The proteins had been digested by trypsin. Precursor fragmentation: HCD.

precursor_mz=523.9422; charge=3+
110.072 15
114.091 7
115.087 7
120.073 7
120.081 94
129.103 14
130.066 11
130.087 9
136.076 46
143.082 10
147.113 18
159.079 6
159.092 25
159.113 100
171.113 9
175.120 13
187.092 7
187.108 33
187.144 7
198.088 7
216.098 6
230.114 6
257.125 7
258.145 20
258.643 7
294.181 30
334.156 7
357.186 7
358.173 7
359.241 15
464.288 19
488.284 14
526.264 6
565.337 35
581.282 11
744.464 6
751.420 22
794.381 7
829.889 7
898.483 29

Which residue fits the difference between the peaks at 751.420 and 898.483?
The residue mass of phenylalanine (F) is 147.068, which matches the gap of 147.063.

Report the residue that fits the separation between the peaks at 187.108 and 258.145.
The peaks are 71.037 apart, matching alanine (A) with residue mass 71.037.

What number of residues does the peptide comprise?
A total of 14 residues.

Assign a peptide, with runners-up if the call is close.
SVAANTQFWTGLFK (0.99)

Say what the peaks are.
m/z 159.11: a2
m/z 120.08: immonium F
m/z 565.34: y5
m/z 187.11: b2
m/z 294.18: y2
m/z 898.48: y7
m/z 159.09: immonium W
m/z 751.42: y6
m/z 258.15: b3
m/z 464.29: y4
m/z 147.11: y1
m/z 129.10: y1-H2O
m/z 143.08: int AA
m/z 130.09: y1-NH3
m/z 171.11: int VA
m/z 115.09: int AA-CO
m/z 334.16: int FW
m/z 358.17: int AANT
m/z 198.09: int NT-H2O
m/z 257.13: int AAN
m/z 230.11: int TQ
m/z 526.26: b6-H2O
m/z 216.10: int NT

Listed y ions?
y1, y2, y4, y5, y6 and y7.

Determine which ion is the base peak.
m/z 159.113 is assigned as a2, that is, the first 2 residues (SV), charge 1+, minus CO.

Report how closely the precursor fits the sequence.
m/z (calc) = 523.9402; error = +3.8 ppm.